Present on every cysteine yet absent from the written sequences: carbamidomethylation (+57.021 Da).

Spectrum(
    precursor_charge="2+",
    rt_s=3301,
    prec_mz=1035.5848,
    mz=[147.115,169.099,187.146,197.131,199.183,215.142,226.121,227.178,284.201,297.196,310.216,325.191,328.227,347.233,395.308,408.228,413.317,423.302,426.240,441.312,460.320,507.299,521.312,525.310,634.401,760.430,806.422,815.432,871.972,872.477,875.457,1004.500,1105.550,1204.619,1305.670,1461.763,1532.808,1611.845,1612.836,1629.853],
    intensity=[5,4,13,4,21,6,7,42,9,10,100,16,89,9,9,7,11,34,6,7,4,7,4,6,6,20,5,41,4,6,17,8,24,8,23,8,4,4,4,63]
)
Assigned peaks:
147.115 y1 +K
347.233 y3 +TV
460.320 y4 +I
760.430 y7 +GNE
875.457 y8 +N(+0.98)
1004.500 y9 +E
1105.550 y10 +T
1204.619 y11 +V
1305.670 y12 +T
1461.763 y14 +GV
1532.808 y15 +A
1629.853 y16 +P
815.432 y16^2
871.972 y17^2 +I
227.178 b2 +II
328.227 b3 +T
441.312 b4 +I
1611.845 y16-H2O
1612.836 y16-NH3
806.422 y16-H2O^2
310.216 b3-H2O
423.302 b4-H2O
199.183 a2
413.317 a4
169.099 internal PA
187.146 internal IT-CO
197.131 internal IT-H2O
215.142 internal IT
226.121 internal PAG
325.191 internal PAGV
426.240 internal PAGVT
525.310 internal PAGVTV
872.477 y17^2+i
Sequence: IITIPAGVTVTEN(+0.98)GNEITVK
Confidence in the match: 0.99
Molecular formula: C91H156N22O32
Calculated monoisotopic mass: 2069.1256 Da
Intensity explained: 92%
Bonds covered: 14 of 19
Species: Carnobacterium maltaromaticum
Measured neutral mass: 2069.155 Da
Residues the ladder does not order: G7-V8, G14-E16, T18-V19

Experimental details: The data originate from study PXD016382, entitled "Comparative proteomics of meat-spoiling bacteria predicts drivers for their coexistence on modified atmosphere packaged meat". Conditions of this sample: material: bacterial cells; medium: meat simulation medium; time: exponential growth phase. Proteins were subjected to digestion with trypsin. Peptides were fragmented with HCD and the spectra were recorded on Q Exactive HF-X.